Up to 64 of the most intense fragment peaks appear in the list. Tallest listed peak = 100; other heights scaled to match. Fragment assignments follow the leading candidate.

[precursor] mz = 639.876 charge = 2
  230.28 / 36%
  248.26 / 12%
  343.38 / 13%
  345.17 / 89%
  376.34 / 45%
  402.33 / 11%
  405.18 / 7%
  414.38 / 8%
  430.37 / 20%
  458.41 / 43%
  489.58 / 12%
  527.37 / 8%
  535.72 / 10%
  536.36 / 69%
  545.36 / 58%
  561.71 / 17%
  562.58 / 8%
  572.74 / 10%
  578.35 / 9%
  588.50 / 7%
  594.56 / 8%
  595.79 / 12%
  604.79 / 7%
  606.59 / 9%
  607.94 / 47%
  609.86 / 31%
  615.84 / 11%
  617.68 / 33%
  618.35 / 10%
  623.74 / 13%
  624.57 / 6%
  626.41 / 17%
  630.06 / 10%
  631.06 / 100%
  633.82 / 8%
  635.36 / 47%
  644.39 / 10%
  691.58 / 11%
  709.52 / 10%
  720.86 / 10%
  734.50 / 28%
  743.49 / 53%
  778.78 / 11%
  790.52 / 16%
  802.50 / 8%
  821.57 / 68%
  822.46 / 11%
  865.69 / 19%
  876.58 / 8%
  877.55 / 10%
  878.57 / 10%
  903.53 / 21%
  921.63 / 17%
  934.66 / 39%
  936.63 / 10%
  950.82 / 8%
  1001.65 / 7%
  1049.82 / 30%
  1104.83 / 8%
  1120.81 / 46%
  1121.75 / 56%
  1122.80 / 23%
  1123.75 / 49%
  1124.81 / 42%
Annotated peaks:
376.34: y(1)
536.36: y(2)
635.36: y(3)
734.50: y(4)
821.57: y(5)
934.66: y(6)
345.17: b(1)
458.41: b(2)
545.36: b(3)
644.39: b(4)
743.49: b(5)
903.53: b(6)
618.35: y(3)-NH3
527.37: b(3)-H2O
626.41: b(4)-H2O
430.37: a(2)
631.06: prec-H2O²⁺
822.46: y(5) M+1
Rank 1: [+229.1629]-DISVVC[+57.0215]K[+229.1629], probability 0.99
Chemical formula: C50[13C]8H101N11[15N]2O16S; Theoretical neutral mass: 1277.7419 Da; Matched intensity: 49%; Backbone bonds with an ion: 6 of 6; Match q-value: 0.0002; Source protein: Microtubule-actin cross-linking factor 1, isoforms 1/2/3/4 (Macf1, Q9QXZ0); Protein positions: 3007-3013; Observed mass: 1277.737 Da

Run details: Origin (species): Mus musculus. Sample details: strain: Diversity Outbred; material: heart; mixed in run: 10 mice of ages 6, 12 and 18 months, both sexes. Digested with trypsin. The measurements used Orbitrap Fusion as the mass spectrometer and CID for fragmentation. Fragment m/z values are accurate only to about 0.5.